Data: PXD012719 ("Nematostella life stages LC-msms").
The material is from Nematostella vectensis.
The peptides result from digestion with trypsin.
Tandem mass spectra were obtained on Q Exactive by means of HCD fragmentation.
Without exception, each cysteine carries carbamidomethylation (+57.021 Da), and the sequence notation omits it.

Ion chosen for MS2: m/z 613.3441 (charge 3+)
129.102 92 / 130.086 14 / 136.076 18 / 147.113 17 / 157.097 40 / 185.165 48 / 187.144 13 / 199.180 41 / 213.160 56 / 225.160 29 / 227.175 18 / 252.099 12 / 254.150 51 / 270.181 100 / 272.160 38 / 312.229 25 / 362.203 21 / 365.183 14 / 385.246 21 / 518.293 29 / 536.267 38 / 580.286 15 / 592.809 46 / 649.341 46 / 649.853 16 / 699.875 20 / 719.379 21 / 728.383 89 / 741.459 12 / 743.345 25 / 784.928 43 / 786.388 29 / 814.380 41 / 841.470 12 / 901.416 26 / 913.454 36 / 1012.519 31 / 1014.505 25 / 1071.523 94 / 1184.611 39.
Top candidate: GVILGTLLGLDHMGVSGAK [99%]
Modifications: none
Molecular formula: C81H140N22O24S
Calculated mass: 1837.0132 Da
Precursor error: -1.5 ppm
Intensity explained: 79%
Neutral mass: 1837.010 Da
Assigned peaks: 129.102 a2 | 130.086 y1-NH3 | 147.113 y1 | 157.097 b2 | 185.165 internal VI-CO | 199.180 internal IL-CO | 213.160 internal VI | 227.175 internal IL | 254.150 internal LGT-H2O | 270.181 b3 | 272.160 internal LGT | 362.203 y4 | 385.246 internal ILGT | 518.293 y6 | 536.267 y11++ | 592.809 y12++ | 649.341 y7 | 699.875 y14++ | 719.379 y15-H2O++ | 728.383 y15++ | 784.928 y16++ | 786.388 y8 | 841.470 y17++ | 901.416 y9 | 1014.505 y10 | 1071.523 y11 | 1184.611 y12